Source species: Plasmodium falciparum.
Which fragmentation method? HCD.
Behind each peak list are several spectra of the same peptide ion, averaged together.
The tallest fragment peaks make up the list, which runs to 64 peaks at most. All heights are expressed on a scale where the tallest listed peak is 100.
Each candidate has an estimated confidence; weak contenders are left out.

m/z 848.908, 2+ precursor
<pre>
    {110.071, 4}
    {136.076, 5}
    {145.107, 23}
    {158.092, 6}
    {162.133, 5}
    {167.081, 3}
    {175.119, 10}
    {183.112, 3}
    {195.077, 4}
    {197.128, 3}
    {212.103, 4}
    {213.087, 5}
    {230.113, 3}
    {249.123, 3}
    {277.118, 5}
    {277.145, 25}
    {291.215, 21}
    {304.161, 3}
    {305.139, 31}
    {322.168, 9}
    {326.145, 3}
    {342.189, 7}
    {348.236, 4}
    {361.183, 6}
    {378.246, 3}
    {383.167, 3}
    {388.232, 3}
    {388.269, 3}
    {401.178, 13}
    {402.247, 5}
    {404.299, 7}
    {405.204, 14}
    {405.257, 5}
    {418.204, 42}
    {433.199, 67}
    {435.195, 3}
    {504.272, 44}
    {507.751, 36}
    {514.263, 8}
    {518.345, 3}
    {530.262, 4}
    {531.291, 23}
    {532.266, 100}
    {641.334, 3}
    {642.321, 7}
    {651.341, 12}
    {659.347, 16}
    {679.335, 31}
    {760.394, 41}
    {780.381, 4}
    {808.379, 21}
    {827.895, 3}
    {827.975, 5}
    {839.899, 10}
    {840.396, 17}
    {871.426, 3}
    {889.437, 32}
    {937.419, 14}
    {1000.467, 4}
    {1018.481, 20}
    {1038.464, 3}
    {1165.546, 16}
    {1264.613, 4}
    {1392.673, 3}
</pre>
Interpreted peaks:
- tag ion, 145.107
- y1-NH3, 158.092
- y1, 175.119
- TQ-H2O internal, 212.103
- TQ internal, 230.113
- FE-CO internal, 249.123
- FE internal, 277.118
- a1, 277.145
- y2, 304.161
- b1, 305.139
- y3, 361.183
- y4-NH3, 401.178
- a2, 405.204
- y4, 418.204
- b2, 433.199
- a3, 504.272
- y5, 531.291
- b3, 532.266
- y6-H2O, 641.334
- y6-NH3, 642.321
- a4, 651.341
- y6, 659.347
- b4, 679.335
- y7, 760.394
- a5, 780.381
- b5, 808.379
- precursor-H2O²⁺, 839.899
- precursor-NH3²⁺, 840.396
- y8-H2O, 871.426
- y8, 889.437
- b6, 937.419
- y9-H2O, 1000.467
- y9, 1018.481
- b7, 1038.464
- y10, 1165.546
- y11, 1264.613
- y12, 1392.673
Rank 1: [+144.1021]-C[+57.0215]QVFEETQIGGER, high, 99%
Mods: an iTRAQ 4-plex tag on the N-terminus and carbamidomethylation on C1 | Chemical formula: C68[13C]3H113N20[15N]O25S | Share of listed intensity explained: 80%